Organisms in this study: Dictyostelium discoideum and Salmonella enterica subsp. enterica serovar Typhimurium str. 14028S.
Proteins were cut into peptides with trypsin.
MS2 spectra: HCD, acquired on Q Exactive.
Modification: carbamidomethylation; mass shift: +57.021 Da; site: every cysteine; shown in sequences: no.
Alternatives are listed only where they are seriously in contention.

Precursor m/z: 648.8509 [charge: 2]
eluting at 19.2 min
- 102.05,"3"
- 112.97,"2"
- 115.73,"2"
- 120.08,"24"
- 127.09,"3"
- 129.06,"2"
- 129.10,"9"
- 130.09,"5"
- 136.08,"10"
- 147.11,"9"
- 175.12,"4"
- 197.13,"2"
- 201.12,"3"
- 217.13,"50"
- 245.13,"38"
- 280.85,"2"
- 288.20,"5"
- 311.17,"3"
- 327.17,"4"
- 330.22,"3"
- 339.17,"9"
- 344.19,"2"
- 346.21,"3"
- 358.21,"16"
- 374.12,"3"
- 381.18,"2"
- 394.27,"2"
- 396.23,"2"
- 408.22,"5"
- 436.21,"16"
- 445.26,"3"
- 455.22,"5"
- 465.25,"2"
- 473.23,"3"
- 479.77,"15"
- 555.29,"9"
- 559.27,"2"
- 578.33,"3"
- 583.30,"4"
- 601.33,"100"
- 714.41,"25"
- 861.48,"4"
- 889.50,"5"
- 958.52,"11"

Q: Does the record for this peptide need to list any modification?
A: Yes, it carries cyclisation to pyroglutamate on the N-terminus.

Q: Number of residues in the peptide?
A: The peptide is 12 residues long.

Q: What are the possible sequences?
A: (-17.03)-QNLPFLPGTAQK (almost certain)

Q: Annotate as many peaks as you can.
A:
120.08,imm F
129.10,y1-H2O
130.09,y1-NH3
147.11,y1
217.13,int(PF-CO)
245.13,int(PF)
311.17,a3
327.17,int(PGTA)
339.17,b3
346.21,y3
358.21,int(LPF)
408.22,a4
436.21,b4
455.22,int(PGTAQ)
479.77,y9++
601.33,y6
714.41,y7
861.48,y8
958.52,y9

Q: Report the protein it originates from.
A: Transketolase (tkt-1, Q556J0, Dictyostelium discoideum), residues 523 to 534.